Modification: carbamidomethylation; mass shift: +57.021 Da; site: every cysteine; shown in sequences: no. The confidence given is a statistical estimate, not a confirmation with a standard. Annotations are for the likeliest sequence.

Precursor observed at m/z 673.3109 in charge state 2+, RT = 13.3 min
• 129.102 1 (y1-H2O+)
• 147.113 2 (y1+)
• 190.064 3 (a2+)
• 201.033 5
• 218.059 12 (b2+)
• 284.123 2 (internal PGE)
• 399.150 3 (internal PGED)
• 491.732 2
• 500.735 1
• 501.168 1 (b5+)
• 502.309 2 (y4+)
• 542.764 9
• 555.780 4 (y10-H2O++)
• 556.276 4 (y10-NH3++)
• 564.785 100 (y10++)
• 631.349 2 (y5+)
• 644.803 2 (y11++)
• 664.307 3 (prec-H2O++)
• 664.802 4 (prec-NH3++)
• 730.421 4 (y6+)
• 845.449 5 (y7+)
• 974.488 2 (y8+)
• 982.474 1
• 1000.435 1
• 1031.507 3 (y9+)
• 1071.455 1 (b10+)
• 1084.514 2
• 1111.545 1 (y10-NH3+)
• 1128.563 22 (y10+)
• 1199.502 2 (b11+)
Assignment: GCPGEDVERAQK, 0.99
Monoisotopic mass: 1344.6092 Da; Precursor mass error: -1.5 ppm; Share of listed intensity explained: 90%; Cleavages seen: 10 of 11; Stretches of unproven order: R9-A10

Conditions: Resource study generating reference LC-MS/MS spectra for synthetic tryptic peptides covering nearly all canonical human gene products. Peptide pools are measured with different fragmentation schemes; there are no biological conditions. Experimental condition: run type: standard. Fragmentation technique: HCD. The peptides are synthetic standards.